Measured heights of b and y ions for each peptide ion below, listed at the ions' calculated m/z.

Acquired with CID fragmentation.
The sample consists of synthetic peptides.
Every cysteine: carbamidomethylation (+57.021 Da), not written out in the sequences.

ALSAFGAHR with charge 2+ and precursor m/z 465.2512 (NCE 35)
175.119 (int. 5) = y1+
185.128 (int. 14) = b2+
220.622 (int. 1) = y4++
272.160 (int. 7) = b3+
294.156 (int. 8) = y5++
312.178 (int. 8) = y2+
329.675 (int. 5) = y6++
343.198 (int. 4) = b4+
373.191 (int. 100) = y7++
378.195 (int. 2) = b8++
383.215 (int. 7) = y3+
429.733 (int. 13) = y8++
440.236 (int. 49) = y4+
490.266 (int. 6) = b5+
547.287 (int. 1) = b6+
587.305 (int. 50) = y5+
618.325 (int. 2) = b7+
658.342 (int. 19) = y6+
745.374 (int. 69) = y7+
755.383 (int. 8) = b8+
858.458 (int. 1) = y8+

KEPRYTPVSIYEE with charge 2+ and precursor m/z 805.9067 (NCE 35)
258.145 (int. 3) = b2+
277.103 (int. 3) = y2+
355.198 (int. 1) = b3+
388.208 (int. 1) = b6++
436.735 (int. 1) = b7++
440.166 (int. 15) = y3+
486.269 (int. 2) = b8++
511.299 (int. 2) = b4+
529.785 (int. 3) = b9++
553.250 (int. 4) = y4+
586.327 (int. 18) = b10++
640.282 (int. 6) = y5+
667.859 (int. 46) = b11++
674.362 (int. 4) = b5+
677.338 (int. 7) = y11++
732.380 (int. 100) = b12++
739.351 (int. 1) = y6+
741.859 (int. 7) = y12++
775.410 (int. 15) = b6+
836.404 (int. 17) = y7+
872.462 (int. 1) = b7+
937.451 (int. 2) = y8+
971.531 (int. 35) = b8+
1058.563 (int. 6) = b9+
1100.515 (int. 2) = y9+
1171.647 (int. 57) = b10+
1256.616 (int. 1) = y10+
1334.710 (int. 14) = b11+
1353.668 (int. 38) = y11+
1463.753 (int. 1) = b12+
1482.711 (int. 6) = y12+

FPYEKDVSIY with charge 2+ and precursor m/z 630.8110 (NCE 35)
182.081 (int. 10) = y1+
245.128 (int. 14) = b2+
295.165 (int. 16) = y2+
333.168 (int. 1) = b5++
382.197 (int. 5) = y3+
390.682 (int. 2) = b6++
408.192 (int. 7) = b3+
427.219 (int. 1) = y7++
440.216 (int. 8) = b7++
483.732 (int. 13) = b8++
508.750 (int. 30) = y8++
537.234 (int. 14) = b4+
540.274 (int. 86) = b9++
557.277 (int. 100) = y9++
596.293 (int. 1) = y5+
665.329 (int. 9) = b5+
724.388 (int. 14) = y6+
780.356 (int. 12) = b6+
853.430 (int. 17) = y7+
879.425 (int. 32) = b7+
966.457 (int. 45) = b8+
1016.494 (int. 48) = y8+
1079.541 (int. 58) = b9+
1113.546 (int. 4) = y9+

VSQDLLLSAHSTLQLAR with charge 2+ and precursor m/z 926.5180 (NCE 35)
315.166 (int. 1) = b3+
359.240 (int. 3) = y3+
430.193 (int. 2) = b4+
463.264 (int. 1) = y8++
487.299 (int. 6) = y4+
542.299 (int. 2) = y10++
543.277 (int. 5) = b5+
598.841 (int. 1) = y11++
600.383 (int. 6) = y5+
655.383 (int. 4) = y12++
656.361 (int. 10) = b6+
683.372 (int. 7) = b13++
701.430 (int. 13) = y6+
711.925 (int. 15) = y13++
747.402 (int. 1) = b14++
769.438 (int. 14) = y14++
769.445 (int. 14) = b7+
788.462 (int. 40) = y7+
803.944 (int. 2) = b15++
833.468 (int. 8) = y15++
839.462 (int. 1) = b16++
856.477 (int. 3) = b8+
876.984 (int. 9) = y16++
927.515 (int. 1) = b9+
996.559 (int. 45) = y9+
1064.573 (int. 19) = b10+
1083.591 (int. 100) = y10+
1151.605 (int. 8) = b11+
1196.675 (int. 65) = y11+
1252.653 (int. 4) = b12+
1309.759 (int. 26) = y12+
1365.737 (int. 5) = b13+
1422.843 (int. 4) = y13+
1493.796 (int. 6) = b14+
1537.870 (int. 2) = y14+
1606.880 (int. 5) = b15+
1665.928 (int. 1) = y15+
1677.917 (int. 8) = b16+

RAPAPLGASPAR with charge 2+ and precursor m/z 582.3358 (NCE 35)
175.119 (int. 9) = y1+
228.146 (int. 11) = b2+
246.156 (int. 2) = y2+
303.690 (int. 1) = b6++
325.198 (int. 2) = b3+
332.200 (int. 3) = b7++
336.195 (int. 1) = y7++
343.209 (int. 8) = y3+
367.719 (int. 1) = b8++
384.722 (int. 13) = y8++
396.235 (int. 15) = b4+
411.235 (int. 3) = b9++
420.240 (int. 3) = y9++
430.241 (int. 5) = y4+
468.767 (int. 8) = y10++
493.288 (int. 1) = b5+
495.280 (int. 1) = b11++
501.278 (int. 3) = y5+
504.285 (int. 5) = y11++
558.299 (int. 18) = y6+
606.372 (int. 9) = b6+
663.394 (int. 9) = b7+
671.383 (int. 3) = y7+
734.431 (int. 23) = b8+
768.436 (int. 28) = y8+
821.463 (int. 62) = b9+
839.473 (int. 6) = y9+
918.516 (int. 3) = b10+
936.526 (int. 100) = y10+
989.553 (int. 45) = b11+
1007.563 (int. 62) = y11+